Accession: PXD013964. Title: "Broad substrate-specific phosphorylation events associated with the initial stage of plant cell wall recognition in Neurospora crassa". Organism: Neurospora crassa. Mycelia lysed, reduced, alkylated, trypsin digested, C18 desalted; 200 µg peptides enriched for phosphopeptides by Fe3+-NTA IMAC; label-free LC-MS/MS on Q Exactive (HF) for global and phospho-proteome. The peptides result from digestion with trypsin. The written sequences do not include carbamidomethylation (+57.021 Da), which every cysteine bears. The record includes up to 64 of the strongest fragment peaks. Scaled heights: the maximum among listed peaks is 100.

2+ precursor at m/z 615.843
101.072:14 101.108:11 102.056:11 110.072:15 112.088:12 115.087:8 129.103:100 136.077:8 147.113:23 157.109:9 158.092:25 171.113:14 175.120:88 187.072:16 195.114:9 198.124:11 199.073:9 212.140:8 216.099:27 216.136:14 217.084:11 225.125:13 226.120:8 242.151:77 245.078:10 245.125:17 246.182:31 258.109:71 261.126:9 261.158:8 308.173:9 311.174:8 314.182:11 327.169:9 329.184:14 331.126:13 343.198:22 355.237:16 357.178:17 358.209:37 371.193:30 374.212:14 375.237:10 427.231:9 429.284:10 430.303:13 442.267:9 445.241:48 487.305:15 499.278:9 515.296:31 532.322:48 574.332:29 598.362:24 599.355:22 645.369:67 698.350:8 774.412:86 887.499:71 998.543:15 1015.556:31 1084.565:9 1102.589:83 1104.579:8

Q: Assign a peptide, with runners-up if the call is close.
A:
1) KSQLEASIQAR (0.99)

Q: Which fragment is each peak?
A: 175.12: y1; 374.21: y3; 487.31: y4; 574.33: y5; 645.37: y6; 774.41: y7; 887.50: y8; 1015.56: y9; 1102.59: y10; 216.14: b2; 329.18: b6(2+); 157.11: y1-18; 158.09: y1-17; 314.18: y6-18(2+); 499.28: y9-18(2+); 198.12: b2-18; 327.17: b3-17; 101.11: a1; 371.19: int. QLE; 101.07: imm(Q); 102.06: imm(E); 112.09: imm(R-17)

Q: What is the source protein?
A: Polyadenylate-binding protein, cytoplasmic and nuclear (pabp-1, Q7S6N6), residues 467 to 477.